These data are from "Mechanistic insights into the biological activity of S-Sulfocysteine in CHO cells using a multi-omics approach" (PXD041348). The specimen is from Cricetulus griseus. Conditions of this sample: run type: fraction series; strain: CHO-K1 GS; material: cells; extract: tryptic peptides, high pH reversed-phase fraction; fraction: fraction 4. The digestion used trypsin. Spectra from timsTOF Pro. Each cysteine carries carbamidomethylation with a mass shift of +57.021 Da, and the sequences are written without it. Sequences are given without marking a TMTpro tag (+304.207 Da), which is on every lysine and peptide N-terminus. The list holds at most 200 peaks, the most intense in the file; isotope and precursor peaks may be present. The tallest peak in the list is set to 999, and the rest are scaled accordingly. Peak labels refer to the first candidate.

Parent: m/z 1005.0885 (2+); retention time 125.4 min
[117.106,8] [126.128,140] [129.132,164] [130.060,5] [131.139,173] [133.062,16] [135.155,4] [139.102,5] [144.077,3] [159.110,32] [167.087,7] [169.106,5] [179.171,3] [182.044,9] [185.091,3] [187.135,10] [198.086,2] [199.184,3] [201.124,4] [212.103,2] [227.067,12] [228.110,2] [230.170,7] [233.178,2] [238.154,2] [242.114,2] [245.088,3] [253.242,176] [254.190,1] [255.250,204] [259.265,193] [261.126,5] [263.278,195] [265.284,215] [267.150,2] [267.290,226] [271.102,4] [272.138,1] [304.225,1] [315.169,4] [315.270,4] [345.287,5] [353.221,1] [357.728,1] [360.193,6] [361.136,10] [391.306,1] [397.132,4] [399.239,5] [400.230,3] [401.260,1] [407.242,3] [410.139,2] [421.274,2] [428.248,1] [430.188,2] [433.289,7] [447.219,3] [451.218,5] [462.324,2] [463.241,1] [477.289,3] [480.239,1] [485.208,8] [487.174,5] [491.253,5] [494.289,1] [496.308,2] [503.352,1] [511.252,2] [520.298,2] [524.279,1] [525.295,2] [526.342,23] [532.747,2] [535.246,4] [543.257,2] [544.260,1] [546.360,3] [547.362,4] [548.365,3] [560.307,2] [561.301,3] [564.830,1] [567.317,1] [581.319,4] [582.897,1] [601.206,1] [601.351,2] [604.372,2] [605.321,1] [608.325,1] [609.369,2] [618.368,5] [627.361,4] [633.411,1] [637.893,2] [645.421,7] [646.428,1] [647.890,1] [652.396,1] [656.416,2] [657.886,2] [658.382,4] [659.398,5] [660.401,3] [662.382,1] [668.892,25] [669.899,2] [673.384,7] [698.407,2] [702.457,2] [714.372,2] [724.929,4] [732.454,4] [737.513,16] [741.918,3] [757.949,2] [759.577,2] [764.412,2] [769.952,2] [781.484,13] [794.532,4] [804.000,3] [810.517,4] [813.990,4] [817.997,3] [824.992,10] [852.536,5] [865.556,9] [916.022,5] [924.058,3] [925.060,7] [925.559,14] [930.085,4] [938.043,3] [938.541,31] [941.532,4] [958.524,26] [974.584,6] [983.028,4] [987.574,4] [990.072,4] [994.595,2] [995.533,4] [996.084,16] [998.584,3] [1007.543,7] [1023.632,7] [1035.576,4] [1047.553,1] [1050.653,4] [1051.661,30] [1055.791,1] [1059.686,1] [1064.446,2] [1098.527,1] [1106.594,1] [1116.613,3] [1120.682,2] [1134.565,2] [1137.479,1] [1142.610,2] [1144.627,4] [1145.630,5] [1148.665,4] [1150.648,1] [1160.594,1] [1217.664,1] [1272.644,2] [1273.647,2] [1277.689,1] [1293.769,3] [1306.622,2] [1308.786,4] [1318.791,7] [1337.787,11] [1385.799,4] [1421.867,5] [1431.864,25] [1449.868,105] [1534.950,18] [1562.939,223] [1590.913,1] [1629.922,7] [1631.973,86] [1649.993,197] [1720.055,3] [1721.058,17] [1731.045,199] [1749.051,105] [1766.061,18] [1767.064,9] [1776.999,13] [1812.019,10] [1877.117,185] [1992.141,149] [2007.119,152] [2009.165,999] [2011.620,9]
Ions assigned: 360.19 y3, 447.22 y4, 560.31 y5, 673.38 y6, 958.52 y9, 1272.64 y12, 737.51 b1, 794.53 b2, 1051.66 b4, 618.37 b6²⁺, 668.89 b7²⁺, 1449.87 b8, 1562.94 b9, 1649.99 b10, 1749.05 b11, 1877.12 b12, 430.19 y4-NH3, 609.37 b6-H2O²⁺, 1318.79 b7-H2O, 1431.86 b8-H2O, 1631.97 b10-H2O, 1731.05 b11-H2O, 1421.87 a8, 1534.95 a9, 1721.06 a11, 996.08 prec-H2O²⁺, 2009.17 prec, 428.25 internal-LSVQ, 126.13 reporter ion, 129.13 reporter ion, 131.14 reporter ion, 135.16 reporter ion, 1273.65 y12+i
Proposed peptide: KGAWPSTLLSVQN (99%)
Mods: only the fixed ones
Molecular formula: C79[13C]14H151N19[15N]4O25
Matched intensity: 56%
Bond coverage: 10 of 12
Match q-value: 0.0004
Protein's organism: Cricetulus griseus
Termini: one end was not made by the enzyme